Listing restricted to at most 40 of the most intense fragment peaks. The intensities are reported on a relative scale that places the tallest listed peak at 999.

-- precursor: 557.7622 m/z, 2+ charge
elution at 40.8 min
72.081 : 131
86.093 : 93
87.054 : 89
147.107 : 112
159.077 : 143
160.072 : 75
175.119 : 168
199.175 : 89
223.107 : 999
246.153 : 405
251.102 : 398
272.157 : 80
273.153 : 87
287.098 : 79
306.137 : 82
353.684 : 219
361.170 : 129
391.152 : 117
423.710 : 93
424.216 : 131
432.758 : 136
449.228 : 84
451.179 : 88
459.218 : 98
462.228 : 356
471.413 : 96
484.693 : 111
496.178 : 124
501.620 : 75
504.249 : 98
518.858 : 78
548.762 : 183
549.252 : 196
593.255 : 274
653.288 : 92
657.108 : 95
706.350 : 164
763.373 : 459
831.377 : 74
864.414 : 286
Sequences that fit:
1) SYTGLMTDAR (confidence 99%)
PTMs: none | Calculated monoisotopic mass: 1113.5125 Da | Bond coverage: 6 of 9 | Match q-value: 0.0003 | Protein: UPF0145 protein HFX_1454 (HFX_1454, I3R4K2) | Position in protein: 49-58 | Residues whose order the peaks leave open: S1-Y2, L5-M6, T7-D8
Peak assignments: 159.077 [int TG]; 175.119 [y1]; 223.107 [a2]; 246.153 [y2]; 251.102 [b2]; 272.157 [int TGL]; 353.684 [y6(2+)]; 423.710 [y8-H2O(2+)]; 462.228 [y4]; 504.249 [b5-H2O]; 548.762 [parent-H2O(2+)]; 549.252 [parent-NH3(2+)]; 653.288 [b6]; 706.350 [y6]; 763.373 [y7]; 864.414 [y8]

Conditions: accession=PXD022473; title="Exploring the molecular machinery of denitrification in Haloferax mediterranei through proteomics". The sample comes from Haloferax mediterranei ATCC 33500. Conditions of this sample: strain: R-4 (ATCC 33500); material: membrane fraction (detergent micelles); genotype: wild type; treatment: anaerobic with 50 mM nitrate (denitrifying); time: 6 days anaerobic incubation; medium: 20% salt water with 0.5% yeast extract; extract: Triton X-100 solubilised membrane proteins; method: reversed-phase peptide LC, positive ESI QTOF, Auto MS/MS. Digestion protease: trypsin. Fragmented using CID.